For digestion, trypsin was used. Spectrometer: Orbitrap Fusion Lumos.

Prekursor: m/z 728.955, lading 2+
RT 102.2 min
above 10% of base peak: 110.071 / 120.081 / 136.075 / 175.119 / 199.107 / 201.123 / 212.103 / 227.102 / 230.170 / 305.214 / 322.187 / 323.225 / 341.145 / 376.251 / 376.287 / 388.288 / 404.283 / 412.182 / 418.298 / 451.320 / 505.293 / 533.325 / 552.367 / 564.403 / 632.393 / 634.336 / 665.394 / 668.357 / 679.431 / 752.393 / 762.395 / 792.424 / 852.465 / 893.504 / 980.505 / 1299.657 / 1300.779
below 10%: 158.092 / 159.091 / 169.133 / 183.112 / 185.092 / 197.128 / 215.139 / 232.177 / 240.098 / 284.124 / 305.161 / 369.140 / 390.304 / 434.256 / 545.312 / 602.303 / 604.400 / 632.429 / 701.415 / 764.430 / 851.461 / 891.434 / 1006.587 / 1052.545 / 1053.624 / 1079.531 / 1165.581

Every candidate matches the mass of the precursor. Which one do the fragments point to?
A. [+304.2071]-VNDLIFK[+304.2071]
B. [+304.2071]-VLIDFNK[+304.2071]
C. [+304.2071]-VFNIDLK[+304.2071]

C, which is [+304.2071]-VFNIDLK[+304.2071].

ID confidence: confident
Ion assignments:
ion	m/z
immonium F	120.081
cleaved tag	305.214
a1	376.287
b1	404.283
y1	451.320
y2	564.403
b3	665.394
y3	679.431
b5	893.504
b6	1006.587
y6	1053.624
Probably co-isolated: [+304.2071]-IDVC[+57.0215]PENAEVTLTDFR [z=3] - y1 175.119, y2 322.187, b2 533.325, b3 632.393, y6 752.393, b4 792.424, y7 851.461, y8 980.505, y10 1165.581